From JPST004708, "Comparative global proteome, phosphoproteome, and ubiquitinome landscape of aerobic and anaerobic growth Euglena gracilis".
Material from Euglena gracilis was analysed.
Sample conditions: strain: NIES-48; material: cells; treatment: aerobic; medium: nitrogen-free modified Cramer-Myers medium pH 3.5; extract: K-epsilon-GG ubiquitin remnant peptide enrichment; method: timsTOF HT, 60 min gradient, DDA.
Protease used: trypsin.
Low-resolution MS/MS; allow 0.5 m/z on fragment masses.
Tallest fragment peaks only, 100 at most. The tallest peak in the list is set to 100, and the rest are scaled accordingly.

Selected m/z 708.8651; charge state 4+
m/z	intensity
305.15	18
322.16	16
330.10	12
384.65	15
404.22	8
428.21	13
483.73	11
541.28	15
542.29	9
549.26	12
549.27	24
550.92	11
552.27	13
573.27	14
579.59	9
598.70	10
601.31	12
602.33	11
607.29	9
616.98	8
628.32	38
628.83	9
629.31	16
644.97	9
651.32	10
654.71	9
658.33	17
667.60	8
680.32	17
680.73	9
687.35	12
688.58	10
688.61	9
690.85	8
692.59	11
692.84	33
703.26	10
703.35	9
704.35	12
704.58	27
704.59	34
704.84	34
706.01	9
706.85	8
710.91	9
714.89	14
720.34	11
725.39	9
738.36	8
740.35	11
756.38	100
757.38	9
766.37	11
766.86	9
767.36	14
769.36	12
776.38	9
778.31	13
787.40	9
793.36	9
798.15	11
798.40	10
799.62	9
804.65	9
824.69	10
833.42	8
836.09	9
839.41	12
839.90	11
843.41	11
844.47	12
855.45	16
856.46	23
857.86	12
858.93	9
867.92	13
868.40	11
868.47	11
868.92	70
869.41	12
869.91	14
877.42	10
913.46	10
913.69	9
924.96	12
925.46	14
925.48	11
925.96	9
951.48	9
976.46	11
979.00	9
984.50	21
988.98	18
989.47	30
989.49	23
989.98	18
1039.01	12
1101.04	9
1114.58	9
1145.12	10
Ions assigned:
305.15 y3
330.10 b3
404.22 y4
541.28 y5
628.32 y6
692.84 b13++
704.59 prec-H2O++++
738.36 y7-H2O
756.38 y7
757.38 y7 13C
766.37 b14++
839.90 b15++
855.45 y8
868.92 b16++
924.96 b17++
984.50 y9
989.47 b18++
1039.01 b19++
Potential peptides: {"EAEIKNGRLAMNGM[Oxidation]FGLEVQSHVTGK": "90%", "EAEIKNGRLAM[Oxidation]NGMFGLEVQSHVTGK": "10%"}
These differ only in where the modification sits.
Modified residues: oxidation on M14; Monoisotopic mass: 2831.4058 Da; Mass error: +9.0 ppm; Bonds covered: 12 of 25; Observed mass: 2831.431 Da